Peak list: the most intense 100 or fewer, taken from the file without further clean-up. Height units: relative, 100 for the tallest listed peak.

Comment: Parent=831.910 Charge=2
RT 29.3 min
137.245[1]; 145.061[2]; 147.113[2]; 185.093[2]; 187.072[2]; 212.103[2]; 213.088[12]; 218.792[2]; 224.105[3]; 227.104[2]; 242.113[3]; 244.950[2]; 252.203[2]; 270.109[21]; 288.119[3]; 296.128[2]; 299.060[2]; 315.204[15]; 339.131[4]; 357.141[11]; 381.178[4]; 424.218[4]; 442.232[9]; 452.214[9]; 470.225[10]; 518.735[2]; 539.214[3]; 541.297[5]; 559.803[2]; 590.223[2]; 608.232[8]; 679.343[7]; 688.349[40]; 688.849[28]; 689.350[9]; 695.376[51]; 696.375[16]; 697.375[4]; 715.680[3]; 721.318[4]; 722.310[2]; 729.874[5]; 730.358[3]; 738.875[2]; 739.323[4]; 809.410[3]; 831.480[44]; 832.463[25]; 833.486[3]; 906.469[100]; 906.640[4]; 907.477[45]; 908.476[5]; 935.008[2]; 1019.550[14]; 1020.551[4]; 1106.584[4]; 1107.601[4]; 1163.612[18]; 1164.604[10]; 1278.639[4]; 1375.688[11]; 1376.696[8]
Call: EGTPDGSLPNPGPEPAK
Reliability: 99%
Modified residues: none; Share of listed intensity explained: 75%; Bonds covered: 12 of 16; From protein: Class A basic helix-loop-helix protein 15 (BHLHA15, Q7RTS1); Taxon: Homo sapiens; Neutral mass: 1661.805 Da
Ions assigned: y1 at 147.113, y3 at 315.204, y5 at 541.297, y7 at 695.376, y8 at 809.410, y9 at 906.469, y10 at 1019.550, y11 at 1106.584, y12 at 1163.612, y13 at 1278.639, y14 at 1375.688, y14 2+ at 688.349, y15 2+ at 738.875, b2 at 187.072, b3 at 288.119, y14-H2O 2+ at 679.343, y15-H2O 2+ at 729.874, y15-NH3 2+ at 730.358, b3-H2O at 270.109, b6-H2O at 539.214, b8-H2O at 739.323, internal-GS at 145.061, internal-PD-CO at 185.093, internal-PN at 212.103, internal-PD at 213.088, internal-PE at 227.104, internal-PDGS at 357.141, internal-PGPE at 381.178, internal-PDGSL at 470.225, y14 2+ M+1 at 688.849, y14 2+ M+2 at 689.350, y7 M+1 at 696.375, y7 M+2 at 697.375, y9 M+1 at 907.477, y9 M+2 at 908.476, y10 M+1 at 1020.551, y14 M+1 at 1376.696

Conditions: The material is from Homo sapiens. Fragmentation: HCD.